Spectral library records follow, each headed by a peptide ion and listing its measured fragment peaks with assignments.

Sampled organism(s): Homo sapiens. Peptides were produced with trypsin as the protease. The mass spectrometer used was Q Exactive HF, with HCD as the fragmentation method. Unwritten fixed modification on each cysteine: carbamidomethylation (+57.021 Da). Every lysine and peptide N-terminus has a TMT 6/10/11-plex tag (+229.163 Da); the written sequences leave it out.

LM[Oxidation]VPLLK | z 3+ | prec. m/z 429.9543
110.0717	5	?
120.0810	9	?
167.0555	2	?
173.1497	3	?
176.1597	2	?
176.1660	2	?
183.1493	23	internal PL-CO
188.1597	2	?
199.6518	6	?
211.1442	5	internal PL
229.1669	2	?
230.1704	51	intact tag
230.1765	8	?
245.6485	12	?
247.1969	2	?
248.1808	3	?
249.1859	14	?
273.2125	2	?
281.1854	3	?
287.1913	1	?
289.2071	4	?
315.2589	19	a1
317.2019	16	?
331.2543	4	?
342.2507	3	?
343.2417	1	?
343.2538	85	b1
343.9967	2	?
358.2359	3	?
359.0286	3	?
359.2489	2	y1-NH3
360.0280	8	?
375.2723	2	?
376.2756	64	y1
382.3016	4	?
386.2604	2	?
398.2962	9	?
399.2686	4	?
402.2911	5	?
425.2878	2	?
426.2911	37	b2-CH4SO
442.3227	3	?
456.3405	14	?
488.3567	3	?
489.2876	2	?
489.3598	76	y2
490.2896	100	b2
497.3648	12	?
525.3599	14	b3-CH4SO
555.4069	2	?
561.3636	32	a3
575.4161	4	?
589.3583	43	b3
602.4443	22	y3
603.4099	23	?
611.3375	2	?
612.4266	1	?
699.4966	13	y4
702.4774	6	?
707.5004	2	?
735.4968	2	b5-CH4SO
771.5003	3	a5
799.4943	3	b5
972.5944	2	?
Conf.: near certain

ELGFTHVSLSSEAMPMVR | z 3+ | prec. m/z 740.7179
110.0716	100	imm(H)
120.0811	10	imm(F)
133.0432	3	?
136.0757	3	?
153.1023	2	?
158.0925	3	y1-NH3
173.1287	3	?
175.1191	15	y1
183.1493	4	?
201.1057	3	internal MP-CO
209.1397	3	internal HV-CO
211.1190	3	?
225.1236	3	?
229.1006	8	internal MP
230.1704	24	intact tag
230.1767	6	?
237.1346	3	internal HV
257.1608	4	y2-NH3
288.1194	3	internal SEA
328.1690	4	internal PMV
331.2174	3	a1
343.2533	4	?
359.2126	9	b1
376.2756	11	?
434.7478	3	?
435.7372	3	?
443.7529	6	?
447.3128	10	?
448.7452	5	b6-H2O^2+
456.3382	3	?
457.7504	10	b6^2+
472.2969	7	b2
485.2543	10	y4-NH3
502.2805	8	y4
529.3187	17	b3
541.7954	6	b8-H2O^2+
550.8005	4	b8^2+
560.3968	4	?
602.3724	3	?
633.3185	3	y5
648.3917	11	a4
651.3456	5	?
657.4149	6	?
657.4510	11	?
676.3870	26	b4
704.3585	8	y6
728.4512	4	?
728.4882	3	?
729.4910	3	?
733.4091	11	?
733.4459	3	?
749.4398	8	a5
759.4237	20	b5-H2O
777.4344	40	b5
815.4825	3	?
816.4857	4	?
830.4827	4	?
920.4334	7	y8
1007.4651	12	y9
1046.5580	3	?
1120.5498	4	y10
1207.5811	14	y11
1306.6495	4	y12
1323.6938	3	?
Conf.: near certain

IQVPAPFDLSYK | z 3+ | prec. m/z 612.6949
110.0717	8	?
115.0869	12	?
120.0810	43	imm(F)
136.0757	14	imm(Y)
141.1023	5	internal PA-CO
158.0925	5	?
159.0917	11	?
169.0973	7	internal PA
173.1495	6	?
175.1191	21	?
176.1597	7	?
176.1661	4	?
201.1233	10	internal LS
203.1027	26	?
217.1337	29	internal PF-CO
223.1080	5	?
226.1187	23	?
229.1184	4	internal DL
230.1703	76	intact tag
230.1767	25	?
245.1285	11	internal PF
262.1186	7	?
288.1707	5	?
315.2590	23	a1
329.2379	9	?
343.2539	41	b1
360.1553	57	internal PFD
360.2808	12	?
373.1868	10	?
376.2758	60	y1
384.2965	37	?
400.2766	4	?
443.3180	9	a2
444.7435	5	?
458.2811	18	?
459.2460	4	?
471.3130	99	b2
513.3393	8	?
539.3395	45	y2
542.3865	28	a3
557.3503	37	?
563.3401	8	?
570.3817	100	b3
577.3532	8	?
585.3578	5	?
626.3712	54	y3
634.3775	7	?
648.3834	6	?
656.4186	10	?
667.4332	13	b4
691.3974	8	?
710.4763	21	a5
738.4711	67	b5
739.4557	14	y4
770.4609	20	?
805.4411	8	?
806.4526	16	?
818.4886	6	?
844.4681	5	?
854.4829	14	y5
889.4884	7	?
1001.5496	5	y6
1035.5304	8	?
1097.6212	8	b8
Conf.: near certain